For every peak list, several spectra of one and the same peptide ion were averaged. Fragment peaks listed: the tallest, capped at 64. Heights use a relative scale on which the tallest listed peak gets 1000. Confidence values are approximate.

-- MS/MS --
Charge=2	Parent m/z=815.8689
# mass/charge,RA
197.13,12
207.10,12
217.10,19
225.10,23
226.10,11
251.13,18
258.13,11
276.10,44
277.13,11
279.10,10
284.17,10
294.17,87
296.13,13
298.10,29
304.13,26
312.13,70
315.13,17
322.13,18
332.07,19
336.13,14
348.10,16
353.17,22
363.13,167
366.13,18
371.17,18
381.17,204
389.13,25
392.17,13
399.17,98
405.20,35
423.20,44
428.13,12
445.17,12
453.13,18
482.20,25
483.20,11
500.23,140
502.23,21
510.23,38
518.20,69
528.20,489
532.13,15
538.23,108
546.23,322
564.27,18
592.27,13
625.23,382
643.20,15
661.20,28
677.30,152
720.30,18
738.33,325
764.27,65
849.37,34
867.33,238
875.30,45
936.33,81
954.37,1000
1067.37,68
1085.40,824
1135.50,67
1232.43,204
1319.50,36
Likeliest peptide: Q(pyro)ISSFMSEISDEFK 99%
Matched intensity: 83%; Protein: Coatomer subunit gamma-1 (Copg1, Q4AEF8); Protein positions: 363-376; Species: Rattus norvegicus; Order taken from the database: Q1-I2, E12-K14
Peaks accounted for:
y8: 954.37
y9: 1085.40
b5-H2O: 528.20
y5: 625.23
y6: 738.33
b5: 546.23
y7: 867.33
b4-H2O: 381.17
y10: 1232.43
b6: 677.30
y4: 538.23
b4: 399.17
y2 or b3-H2O: 294.17
y8-H2O: 936.33
b3: 312.13
a5: 518.20
y9-H2O: 1067.37
b7: 764.27
b8-H2O: 875.30
y2-H2O: 276.10
y3: 423.20
y3-H2O: 405.20
y7-H2O: 849.37
b2: 225.10

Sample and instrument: The sample was taken from Rattus norvegicus. How were the ions fragmented? By CID. Fragments were measured at unit resolution, so match them within 0.5 m/z.